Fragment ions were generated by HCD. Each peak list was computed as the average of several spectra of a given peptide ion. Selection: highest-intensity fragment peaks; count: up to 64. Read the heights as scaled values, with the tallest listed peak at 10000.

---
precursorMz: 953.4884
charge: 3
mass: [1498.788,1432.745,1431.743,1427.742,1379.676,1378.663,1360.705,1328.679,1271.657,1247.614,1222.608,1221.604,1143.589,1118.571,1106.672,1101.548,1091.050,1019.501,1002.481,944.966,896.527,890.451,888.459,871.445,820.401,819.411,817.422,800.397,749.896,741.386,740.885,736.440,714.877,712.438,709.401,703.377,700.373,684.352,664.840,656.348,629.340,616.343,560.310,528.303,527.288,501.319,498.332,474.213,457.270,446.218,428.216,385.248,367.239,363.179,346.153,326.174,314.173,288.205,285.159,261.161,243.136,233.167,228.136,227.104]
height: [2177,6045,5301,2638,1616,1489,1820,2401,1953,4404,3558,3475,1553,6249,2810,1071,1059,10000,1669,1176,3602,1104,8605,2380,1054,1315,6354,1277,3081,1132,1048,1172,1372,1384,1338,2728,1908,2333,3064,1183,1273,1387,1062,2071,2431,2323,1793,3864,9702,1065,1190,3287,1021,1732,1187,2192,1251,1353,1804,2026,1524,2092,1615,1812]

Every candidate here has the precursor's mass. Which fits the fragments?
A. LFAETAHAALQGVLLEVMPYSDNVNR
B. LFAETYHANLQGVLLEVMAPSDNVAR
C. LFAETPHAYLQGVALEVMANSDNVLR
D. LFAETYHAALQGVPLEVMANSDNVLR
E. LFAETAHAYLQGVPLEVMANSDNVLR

C, which is LFAETPHAYLQGVALEVMANSDNVLR. Matched b and y fragment ions: 1 for A, 1 for B, 19 for C, 14 for D and 14 for E.

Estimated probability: 99%
Fragment ions: 228.136 is internal GVA, 233.167 is a2, 243.136 is internal LE, 261.161 is b2, 285.159 is internal QGV, 288.205 is y2, 314.173 is internal ALE, 501.319 is y4, 616.343 is y5, 664.840 is b12++, 703.377 is y6, 740.885 is b14-H2O++, 741.386 is b14-NH3++, 749.896 is b14++, 800.397 is y7-NH3, 817.422 is y7, 871.445 is y8-NH3, 888.459 is y8, 1002.481 is y9-NH3, 1019.501 is y9, 1101.548 is y10-NH3, 1118.571 is y10, 1143.589 is b10, 1247.614 is y11, 1271.657 is b11, 1328.679 is b12, 1360.705 is y12, 1427.742 is b13, 1431.743 is y13, 1432.745 is y13 isotope, 1498.788 is b14